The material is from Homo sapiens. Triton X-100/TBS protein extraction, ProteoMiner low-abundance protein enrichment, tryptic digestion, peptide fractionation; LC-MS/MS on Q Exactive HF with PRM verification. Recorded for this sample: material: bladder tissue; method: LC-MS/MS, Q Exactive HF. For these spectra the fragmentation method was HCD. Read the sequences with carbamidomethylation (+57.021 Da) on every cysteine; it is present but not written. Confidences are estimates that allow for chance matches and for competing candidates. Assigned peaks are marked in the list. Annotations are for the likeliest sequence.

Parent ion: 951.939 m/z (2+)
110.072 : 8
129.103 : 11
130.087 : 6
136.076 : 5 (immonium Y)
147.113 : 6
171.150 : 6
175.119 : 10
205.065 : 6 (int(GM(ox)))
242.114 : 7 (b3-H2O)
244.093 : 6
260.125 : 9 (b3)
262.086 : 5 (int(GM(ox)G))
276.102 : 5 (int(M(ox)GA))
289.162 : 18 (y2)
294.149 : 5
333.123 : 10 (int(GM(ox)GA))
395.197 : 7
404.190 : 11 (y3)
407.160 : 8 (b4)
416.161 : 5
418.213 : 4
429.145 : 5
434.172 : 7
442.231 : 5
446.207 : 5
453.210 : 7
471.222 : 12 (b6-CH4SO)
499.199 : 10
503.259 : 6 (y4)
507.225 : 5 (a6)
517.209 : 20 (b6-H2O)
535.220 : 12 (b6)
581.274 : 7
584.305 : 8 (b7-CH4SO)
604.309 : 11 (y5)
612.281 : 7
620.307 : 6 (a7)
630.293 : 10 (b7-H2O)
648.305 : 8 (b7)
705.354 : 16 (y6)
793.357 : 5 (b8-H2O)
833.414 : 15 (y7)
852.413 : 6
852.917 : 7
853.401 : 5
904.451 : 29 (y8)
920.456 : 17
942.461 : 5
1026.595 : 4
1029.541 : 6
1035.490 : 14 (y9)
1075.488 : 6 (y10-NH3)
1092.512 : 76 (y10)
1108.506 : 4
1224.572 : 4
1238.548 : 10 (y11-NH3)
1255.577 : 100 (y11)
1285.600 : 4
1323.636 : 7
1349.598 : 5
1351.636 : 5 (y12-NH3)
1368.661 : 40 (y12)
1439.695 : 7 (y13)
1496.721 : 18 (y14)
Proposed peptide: TTGM(ox)GAIYGMAQTTVDRN, high
Molecular formula: C77H127N23O29S2 | Calculated mass: 1901.8611 Da | Bond coverage: 14 of 17 | Taxon: Homo sapiens | Measured neutral mass: 1901.863 Da
Likely interfering peptide: VVQDLSGEHMGAVWTM(ox)K [z=2] - 147.113 = y1, 294.149 = y2, 395.197 = y3, 442.231 = b4, 581.274 = y4, 1224.572 = b12, 1323.636 = b13, 1349.598 = y12